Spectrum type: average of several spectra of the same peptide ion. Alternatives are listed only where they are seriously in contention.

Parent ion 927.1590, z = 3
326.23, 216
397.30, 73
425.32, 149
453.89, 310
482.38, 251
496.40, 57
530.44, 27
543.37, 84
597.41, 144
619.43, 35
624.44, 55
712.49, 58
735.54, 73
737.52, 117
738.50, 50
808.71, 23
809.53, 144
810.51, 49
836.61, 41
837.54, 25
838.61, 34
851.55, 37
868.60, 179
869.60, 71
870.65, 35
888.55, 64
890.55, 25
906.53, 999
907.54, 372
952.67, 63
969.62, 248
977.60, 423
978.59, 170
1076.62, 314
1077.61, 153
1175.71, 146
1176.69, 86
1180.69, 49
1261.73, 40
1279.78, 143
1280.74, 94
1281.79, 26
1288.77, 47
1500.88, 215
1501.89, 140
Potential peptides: {"PQTSELVLTPNVPDIVVAPPDDGHLR": "very high"}
PTMs: none
Monoisotopic mass: 2778.4552 Da
Annotated peaks: b4-NH3 = 397.30, y3 = 425.32, y8++ = 453.89, y4 = 482.38, b5 = 543.37, y5 = 597.41, y6 = 712.49, b7-H2O or b14-H2O++ = 737.52, y7 = 809.53, y7 13C = 810.51, b8-NH3 = 851.55, b8 = 868.60, b8 13C = 869.60, y8-H2O = 888.55, y8 = 906.53, y8 13C = 907.54, b9-NH3 = 952.67, b9 = 969.62, y9 = 977.60, y9 13C = 978.59, y10 = 1076.62, y10 13C = 1077.61, y11 = 1175.71, y11 13C = 1176.69, b11 = 1180.69, b12-H2O = 1261.73, b12 = 1279.78, b12 13C = 1280.74, y12 = 1288.77, y14 = 1500.88, y14 13C = 1501.89

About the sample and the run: Derived from Zea mays. Fragmentation type: HCD. Expect fragment mass errors of up to 0.5 m/z.